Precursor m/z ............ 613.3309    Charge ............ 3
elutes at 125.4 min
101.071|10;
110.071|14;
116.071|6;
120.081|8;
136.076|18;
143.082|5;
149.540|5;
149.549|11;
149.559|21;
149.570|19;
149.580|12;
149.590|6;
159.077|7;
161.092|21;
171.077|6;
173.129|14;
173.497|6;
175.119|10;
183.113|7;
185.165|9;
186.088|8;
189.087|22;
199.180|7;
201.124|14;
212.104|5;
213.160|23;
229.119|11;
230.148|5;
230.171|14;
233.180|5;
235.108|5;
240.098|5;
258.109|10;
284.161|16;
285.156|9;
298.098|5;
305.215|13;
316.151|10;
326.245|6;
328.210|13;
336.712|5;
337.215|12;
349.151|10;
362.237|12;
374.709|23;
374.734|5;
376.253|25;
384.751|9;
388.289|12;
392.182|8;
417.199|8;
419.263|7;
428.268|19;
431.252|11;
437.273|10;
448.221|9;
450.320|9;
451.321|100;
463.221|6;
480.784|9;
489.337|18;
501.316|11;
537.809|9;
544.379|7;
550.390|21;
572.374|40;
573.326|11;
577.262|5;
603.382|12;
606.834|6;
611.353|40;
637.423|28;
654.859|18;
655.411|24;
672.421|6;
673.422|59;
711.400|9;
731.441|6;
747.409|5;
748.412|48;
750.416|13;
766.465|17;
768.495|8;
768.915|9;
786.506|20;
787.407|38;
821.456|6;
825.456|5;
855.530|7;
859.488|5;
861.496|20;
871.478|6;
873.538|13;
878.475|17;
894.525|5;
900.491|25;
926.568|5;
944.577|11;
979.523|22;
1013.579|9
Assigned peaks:
- y1, 451.321
- y2, 611.353
- y3, 748.412
- y3++, 374.709
- y4, 861.496
- y4++, 431.252
- y5++, 480.784
- y6++, 537.809
- y7++, 573.326
- y8++, 654.859
- y9++, 711.400
- y10++, 768.915
- y11++, 825.456
- b2, 189.087
- b4, 417.199
- b2-H2O, 171.077
- b3-H2O, 284.161
- a2, 161.092
- internal ANV, 285.156
- internal SLD, 316.151
- internal YAN, 349.151
- internal DLY, 392.182
- internal YANV, 448.221
- internal DLYA, 463.221
- imm H, 110.071
- imm Y, 136.076
- cleaved tag, 305.215
Candidate: TSLDLYANVIHC[Carbamidomethyl]K[TMTpro] 0.99
Modified residues: carbamidomethylation on C12 and a TMTpro tag on K13; Molecular formula: C75[13C]7H133N19[15N]2O24S; Explained intensity: 35%; Backbone bonds with an ion: 11 of 12; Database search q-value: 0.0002; Neutral mass: 1836.971 Da

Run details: Biological source: Mus musculus. Proteolytic enzyme: trypsin. Run on Orbitrap Fusion, fragmented with HCD.